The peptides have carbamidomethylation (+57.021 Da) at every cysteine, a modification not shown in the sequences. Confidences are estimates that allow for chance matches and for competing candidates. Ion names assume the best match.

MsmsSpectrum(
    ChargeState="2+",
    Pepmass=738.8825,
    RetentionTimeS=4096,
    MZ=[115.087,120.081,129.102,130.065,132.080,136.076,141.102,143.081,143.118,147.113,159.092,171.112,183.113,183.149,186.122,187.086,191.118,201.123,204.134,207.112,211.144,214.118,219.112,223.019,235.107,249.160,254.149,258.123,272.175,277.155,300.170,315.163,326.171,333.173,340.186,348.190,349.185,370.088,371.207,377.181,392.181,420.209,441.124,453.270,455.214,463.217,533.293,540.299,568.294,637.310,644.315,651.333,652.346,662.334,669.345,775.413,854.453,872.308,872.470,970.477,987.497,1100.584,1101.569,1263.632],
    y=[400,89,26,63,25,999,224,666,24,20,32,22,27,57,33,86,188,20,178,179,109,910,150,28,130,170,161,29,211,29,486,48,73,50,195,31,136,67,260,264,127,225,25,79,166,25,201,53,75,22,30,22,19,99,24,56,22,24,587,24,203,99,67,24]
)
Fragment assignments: 147.113 (y_1); 204.134 (y_2); 333.173 (y_3); 420.209 (y_4); 533.293 (y_5); 662.334 (y_6); 775.413 (y_7); 872.470 (y_8); 987.497 (y_9); 1100.584 (y_10); 143.081 (b_1); 214.118 (b_2); 377.181 (b_3); 129.102 (y_1-H2O); 315.163 (y_3-H2O); 854.453 (y_8-H2O); 970.477 (y_9-NH3); 115.087 (a_1); 186.122 (a_2); 349.185 (a_3); 183.113 (internal-LS-H2O); 183.149 (internal-PL-CO); 201.123 (internal-LS); 207.112 (internal-AY-CO); 211.144 (internal-PL); 235.107 (internal-AY); 249.160 (internal-YL-CO); 277.155 (internal-YL); 326.171 (internal-LDP); 340.186 (internal-PLE); 348.190 (internal-AYL); 392.181 (internal-YLD); 453.270 (internal-PLEL); 455.214 (internal-DPLE); 463.217 (internal-AYLD); 540.299 (internal-PLELS); 669.345 (internal-PLELSE); 136.076 (immonium Y)
Possible identities:
1. (+43.01)-VAYLDPLELSEGK	confident
Elemental formula: C66H105N15O23
Precursor mass error: -0.2 ppm
Matched intensity: 73%
Bond coverage: 12 of 12
Taxon: Homo sapiens
Residues the ladder does not order: none

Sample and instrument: The sample under study is from Homo sapiens. The sample was digested using trypsin. Peptides were fragmented with HCD.